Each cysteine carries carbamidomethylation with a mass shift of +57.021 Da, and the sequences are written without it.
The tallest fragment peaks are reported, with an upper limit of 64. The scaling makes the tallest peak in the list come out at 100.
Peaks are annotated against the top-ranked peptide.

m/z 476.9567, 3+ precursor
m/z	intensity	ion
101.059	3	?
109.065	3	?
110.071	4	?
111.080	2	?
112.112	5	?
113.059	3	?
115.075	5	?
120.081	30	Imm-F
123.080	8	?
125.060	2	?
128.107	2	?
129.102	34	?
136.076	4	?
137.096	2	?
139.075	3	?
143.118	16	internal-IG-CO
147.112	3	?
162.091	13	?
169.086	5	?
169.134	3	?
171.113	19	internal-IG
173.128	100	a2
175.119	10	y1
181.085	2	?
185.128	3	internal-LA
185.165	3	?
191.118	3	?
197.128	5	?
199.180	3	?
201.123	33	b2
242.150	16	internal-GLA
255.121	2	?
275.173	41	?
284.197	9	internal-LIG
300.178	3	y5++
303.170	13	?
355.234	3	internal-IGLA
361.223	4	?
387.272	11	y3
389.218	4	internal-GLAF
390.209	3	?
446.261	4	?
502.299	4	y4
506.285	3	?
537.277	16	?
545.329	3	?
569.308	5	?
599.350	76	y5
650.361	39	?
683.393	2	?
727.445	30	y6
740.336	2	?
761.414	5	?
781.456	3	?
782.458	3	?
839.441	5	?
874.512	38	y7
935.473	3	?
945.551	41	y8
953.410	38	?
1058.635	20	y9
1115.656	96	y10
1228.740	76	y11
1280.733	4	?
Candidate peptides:
  SLIGLAFKPDVIR, 99%
Modifications: none
Precursor error: -1.2 ppm
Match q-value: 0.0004
Measured neutral mass: 1427.848 Da
Order not fixed by the main ion series: S1-L2, V11-I12

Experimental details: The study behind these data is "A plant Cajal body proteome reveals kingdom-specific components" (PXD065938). Organism of origin: Nicotiana benthamiana. Sample conditions: material: leaf nuclear fractions and isolated Cajal bodies; extract: fluorescence-activated sorted nuclei and particles, crosslink reversed; method: label-free, Orbitrap Exploris 480, top20 HCD; pooled peak list. Digestion was done with trypsin. Note that fragments of known charge are reported as if singly charged.